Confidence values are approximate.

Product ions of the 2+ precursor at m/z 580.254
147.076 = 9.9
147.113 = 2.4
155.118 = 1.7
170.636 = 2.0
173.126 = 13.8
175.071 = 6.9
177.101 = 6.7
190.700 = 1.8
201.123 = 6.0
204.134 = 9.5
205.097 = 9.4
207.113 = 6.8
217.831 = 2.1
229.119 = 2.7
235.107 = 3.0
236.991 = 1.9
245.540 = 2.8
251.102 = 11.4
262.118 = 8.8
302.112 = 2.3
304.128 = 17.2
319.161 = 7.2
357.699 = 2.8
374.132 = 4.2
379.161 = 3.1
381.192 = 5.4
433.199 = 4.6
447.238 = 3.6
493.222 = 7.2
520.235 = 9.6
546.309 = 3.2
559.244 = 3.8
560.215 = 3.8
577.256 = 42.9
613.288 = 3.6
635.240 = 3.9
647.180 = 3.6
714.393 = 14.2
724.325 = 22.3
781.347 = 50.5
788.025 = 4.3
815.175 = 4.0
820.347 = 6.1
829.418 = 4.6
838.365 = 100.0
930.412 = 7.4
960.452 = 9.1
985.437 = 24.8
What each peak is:
147.113: y(1)
204.134: y(2)
319.161: y(3)
433.199: y(4)
520.235: y(5)
577.256: y(6)
724.325: y(7)
781.347: y(8)
838.365: y(9)
985.437: y(10)
493.222: y(10)++
175.071: b(2)
379.161: b(4)
559.244: y(6)-H2O
304.128: b(3)-H2O
147.076: a(2)
177.101: int(FG-CO)
205.097: int(FG)
207.113: int(SF-CO)
235.107: int(SF)
262.118: int(FGG)
374.132: int(GSND)
Candidate peptides:
* SSFGGFGSNDGK | very strong, 99%
Modified residues: none | Theoretical neutral mass: 1158.4942 Da | Explained intensity: 74% | Residues the ladder does not order: none

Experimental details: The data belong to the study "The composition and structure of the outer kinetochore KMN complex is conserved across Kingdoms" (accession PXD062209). Source organism: Arabidopsis thaliana. Conditions of this sample: material: cell suspension culture; extract: GSrhino affinity purification, on-bead digest. Protease for the digest: trypsin. Which instrument? Q Exactive.